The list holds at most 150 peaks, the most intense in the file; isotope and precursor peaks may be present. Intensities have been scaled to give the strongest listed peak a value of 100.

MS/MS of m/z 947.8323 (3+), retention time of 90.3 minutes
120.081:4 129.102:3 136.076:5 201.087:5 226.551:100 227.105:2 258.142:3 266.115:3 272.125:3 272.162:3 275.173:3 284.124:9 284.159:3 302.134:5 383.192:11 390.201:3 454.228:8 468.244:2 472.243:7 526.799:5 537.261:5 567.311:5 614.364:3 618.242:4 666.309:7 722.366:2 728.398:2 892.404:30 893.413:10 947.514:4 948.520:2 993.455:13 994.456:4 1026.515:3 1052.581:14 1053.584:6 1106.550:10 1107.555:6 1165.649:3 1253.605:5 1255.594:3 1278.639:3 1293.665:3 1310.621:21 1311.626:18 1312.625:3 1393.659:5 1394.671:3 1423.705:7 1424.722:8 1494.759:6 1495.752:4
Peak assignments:
m/z 614.364: y5
m/z 728.398: y6 +N
m/z 1052.581: y10
m/z 526.799: y10++
m/z 1165.649: y11 +L
m/z 472.243: b8++
m/z 1278.639: b11 +TYA
m/z 1393.659: b12 +D
m/z 129.102: y1-H2O
m/z 120.081: b2-H2O++
m/z 1026.515: b9-H2O
m/z 136.076: Y immonium
m/z 1053.584: y10 isotope
m/z 1394.671: b12 isotope
Interpretation: KQPFEIEATYADPSVLPGGINPWIAK
Conf.: about even, 60%
Observed mass: 2840.475 Da
Likely also present: EATVALGFLTPEEFDQK/2 at m/z 947.98, with b2 201.087, b3 302.134, y5 666.309, y7 892.404, y8 993.455, y10 1253.605, y11 1310.621, y12 1423.705

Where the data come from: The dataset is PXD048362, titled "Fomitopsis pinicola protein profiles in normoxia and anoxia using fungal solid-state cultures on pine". The sample material stems from Fomitopsis pinicola. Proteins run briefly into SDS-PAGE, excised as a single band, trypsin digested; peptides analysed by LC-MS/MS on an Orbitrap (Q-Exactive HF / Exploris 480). The proteins underwent trypsin digestion. Note that the instrument was Orbitrap Exploris 480.